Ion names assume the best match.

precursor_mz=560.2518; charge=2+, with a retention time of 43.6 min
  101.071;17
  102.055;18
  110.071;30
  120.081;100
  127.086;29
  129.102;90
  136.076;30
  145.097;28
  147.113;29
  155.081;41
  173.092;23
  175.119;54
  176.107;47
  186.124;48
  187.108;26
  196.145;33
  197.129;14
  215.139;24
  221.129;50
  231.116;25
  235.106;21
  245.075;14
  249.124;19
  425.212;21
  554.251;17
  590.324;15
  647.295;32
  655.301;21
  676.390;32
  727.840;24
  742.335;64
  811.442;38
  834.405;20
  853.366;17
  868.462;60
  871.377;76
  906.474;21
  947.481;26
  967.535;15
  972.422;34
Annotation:
175.119 y1 +R
425.212 y3 +SY
554.251 y4 +E
655.301 y5 +T
742.335 y6 +S
871.377 y7 +E
972.422 y8 +T
249.124 b2 +FT
853.366 y7-H2O
221.129 a2
102.055 imm(E)
120.081 imm(F)
136.076 imm(Y)
Proposed peptide: FTESTESYR
Probability correct: 0.99
Other candidates: n/a
PTMs: none; Precursor error: +0.9 ppm; Intensity explained: 39%; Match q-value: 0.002; Protein match: Tetratricopeptide SHNi-TPR domain-containing protein (DPMN_192605, A0A9D3Y3S3); Protein positions: 497-505; Precursor neutral mass: 1118.489 Da; Specificity: one end was not made by the enzyme

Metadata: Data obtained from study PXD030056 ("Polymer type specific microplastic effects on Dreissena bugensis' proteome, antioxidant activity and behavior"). Species sampled: Dreissena rostriformis bugensis. Experimental condition: material: digestive gland. enzyme=trypsin. MS instrument: Q Exactive HF-X.